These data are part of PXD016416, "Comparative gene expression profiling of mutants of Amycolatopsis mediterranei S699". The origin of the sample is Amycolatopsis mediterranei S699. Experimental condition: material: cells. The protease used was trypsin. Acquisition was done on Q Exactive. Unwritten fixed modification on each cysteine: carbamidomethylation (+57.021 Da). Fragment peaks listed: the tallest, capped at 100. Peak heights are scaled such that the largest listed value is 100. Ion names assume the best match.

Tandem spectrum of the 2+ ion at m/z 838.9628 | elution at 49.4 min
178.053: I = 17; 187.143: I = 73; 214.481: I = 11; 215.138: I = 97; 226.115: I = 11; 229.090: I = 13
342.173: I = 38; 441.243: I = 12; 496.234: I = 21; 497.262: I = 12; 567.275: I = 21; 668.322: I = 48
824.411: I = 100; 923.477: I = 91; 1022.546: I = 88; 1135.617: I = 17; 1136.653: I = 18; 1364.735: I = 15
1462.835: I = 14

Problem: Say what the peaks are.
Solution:
496.234	y4+
567.275	y5+
668.322	y6+
824.411	y8+
923.477	y9+
1022.546	y10+
215.138	b2+
187.143	a2+
229.090	NN internal
342.173	NNL internal
441.243	LVNN internal

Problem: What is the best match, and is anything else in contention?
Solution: TLVNNLVVGVTAGYEK, probability 99%

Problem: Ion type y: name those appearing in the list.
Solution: y4, y5, y6, y8, y9 and y10.